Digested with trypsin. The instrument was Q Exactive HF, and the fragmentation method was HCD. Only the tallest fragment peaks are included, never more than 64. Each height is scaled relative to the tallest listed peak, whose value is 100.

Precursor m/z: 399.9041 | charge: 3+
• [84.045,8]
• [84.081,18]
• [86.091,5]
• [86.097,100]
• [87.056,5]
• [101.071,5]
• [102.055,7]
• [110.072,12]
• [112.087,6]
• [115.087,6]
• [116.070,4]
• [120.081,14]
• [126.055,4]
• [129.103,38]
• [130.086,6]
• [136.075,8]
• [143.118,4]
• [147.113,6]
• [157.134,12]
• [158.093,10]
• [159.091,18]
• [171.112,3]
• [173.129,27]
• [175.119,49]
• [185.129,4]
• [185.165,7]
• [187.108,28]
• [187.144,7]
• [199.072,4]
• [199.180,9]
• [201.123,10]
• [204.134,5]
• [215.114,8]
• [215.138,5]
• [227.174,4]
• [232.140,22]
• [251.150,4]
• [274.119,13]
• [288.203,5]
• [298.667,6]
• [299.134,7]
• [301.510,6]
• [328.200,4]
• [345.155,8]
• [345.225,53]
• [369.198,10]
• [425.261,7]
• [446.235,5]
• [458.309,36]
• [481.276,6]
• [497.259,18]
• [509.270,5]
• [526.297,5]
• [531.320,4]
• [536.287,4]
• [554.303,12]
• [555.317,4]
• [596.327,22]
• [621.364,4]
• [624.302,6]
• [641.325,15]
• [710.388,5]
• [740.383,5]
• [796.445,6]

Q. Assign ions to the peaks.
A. [(175.12, "y1"), (232.14, "y2"), (345.23, "y3"), (458.31, "y4"), (641.33, "b6"), (158.09, "y1-NH3"), (215.11, "y2-NH3"), (328.20, "y3-NH3"), (509.27, "b5-H2O"), (624.30, "b6-NH3"), (187.11, "a2"), (143.12, "int. IG-CO"), (171.11, "int. IG"), (199.18, "int. LI-CO"), (227.17, "int. LI"), (299.13, "int. PSN"), (84.08, "K-NH3 immonium"), (86.10, "L/I immonium"), (87.06, "N immonium"), (112.09, "R-NH3 immonium")]

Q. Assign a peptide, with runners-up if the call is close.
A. DVKPSNVLIGR - 0.99

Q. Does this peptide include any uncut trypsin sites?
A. Missed sites: 0.

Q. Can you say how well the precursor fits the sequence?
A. Calculated m/z: 399.9032; error: +2.3 ppm.

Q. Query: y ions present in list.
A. y1, y2, y3 and y4.